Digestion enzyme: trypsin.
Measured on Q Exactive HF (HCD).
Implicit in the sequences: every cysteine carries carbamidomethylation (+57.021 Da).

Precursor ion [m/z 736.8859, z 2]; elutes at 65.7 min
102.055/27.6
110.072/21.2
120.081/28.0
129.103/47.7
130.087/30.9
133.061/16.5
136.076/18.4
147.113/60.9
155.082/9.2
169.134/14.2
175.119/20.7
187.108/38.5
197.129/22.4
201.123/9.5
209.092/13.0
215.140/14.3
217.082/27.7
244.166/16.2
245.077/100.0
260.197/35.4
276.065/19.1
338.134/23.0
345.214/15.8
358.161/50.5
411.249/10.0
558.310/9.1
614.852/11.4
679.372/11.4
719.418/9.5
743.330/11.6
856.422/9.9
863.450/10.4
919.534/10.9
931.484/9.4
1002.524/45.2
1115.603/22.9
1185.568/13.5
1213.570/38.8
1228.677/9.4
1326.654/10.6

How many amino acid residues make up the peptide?
12 residues in total.

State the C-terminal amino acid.
The residue is lysine (K).

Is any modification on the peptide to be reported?
Nope.

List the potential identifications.
DELIAEREQELK
P(correct): 0.99

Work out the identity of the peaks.
245.077 -> b2, 147.113 -> y1, 358.161 -> b3, 129.103 -> y1-H2O, 1002.524 -> y8, 1213.570 -> b10, 260.197 -> y2, 130.087 -> y1-NH3, 217.082 -> a2, 102.055 -> Imm-E, 1115.603 -> y9, 1185.568 -> a10, 614.852 -> y10²⁺, 679.372 -> y11²⁺, 1326.654 -> b11, 931.484 -> y7, 558.310 -> y9²⁺

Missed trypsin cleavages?
The enzyme failed to cut after R7, giving a count of 1.

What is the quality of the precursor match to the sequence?
Theoretical m/z = 736.8832, thus error = +3.7 ppm.

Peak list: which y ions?
y1, y2, y7, y8, y9, y10 and y11.

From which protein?
Non-muscle myosin heavy chain II (nmy-2, Q22869, Caenorhabditis elegans), residues 861 to 872.